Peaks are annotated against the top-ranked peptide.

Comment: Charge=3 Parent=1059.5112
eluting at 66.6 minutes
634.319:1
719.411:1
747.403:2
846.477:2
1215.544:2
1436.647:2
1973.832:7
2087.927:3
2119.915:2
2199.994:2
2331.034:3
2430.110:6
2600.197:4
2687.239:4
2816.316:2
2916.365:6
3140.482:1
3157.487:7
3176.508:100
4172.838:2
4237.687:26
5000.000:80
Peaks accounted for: 1436.647 = y13, 1973.832 = y18, 2199.994 = y20, 2331.034 = y21, 2430.110 = y22, 1215.544 = y22²⁺, 2600.197 = y24, 2687.239 = y25, 2916.365 = y27, 634.319 = b6, 747.403 = b7, 846.477 = b8, 719.411 = b13²⁺, 3176.508 = precursor
Match: FLTQSGIVMLLPHGMDGAGPEHSSC[Carbamidomethyl]HIER [fairly confident, 90%]
Calculated mass: 3175.5001 Da | Mass error: +3.7 ppm | Intensity explained: 53% | Backbone bonds with an ion: 10 of 28 | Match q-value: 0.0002 | Neutral mass: 3175.512 Da

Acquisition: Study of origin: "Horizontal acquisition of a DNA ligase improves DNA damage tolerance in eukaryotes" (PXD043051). Taxonomy: Adineta vaga. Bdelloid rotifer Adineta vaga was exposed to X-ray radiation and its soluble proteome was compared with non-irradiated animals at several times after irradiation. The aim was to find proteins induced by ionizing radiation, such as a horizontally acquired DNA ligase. Sample conditions: material: whole animal soluble protein extract. Digestion of the proteins employed trypsin. MS/MS acquired on timsTOF Pro.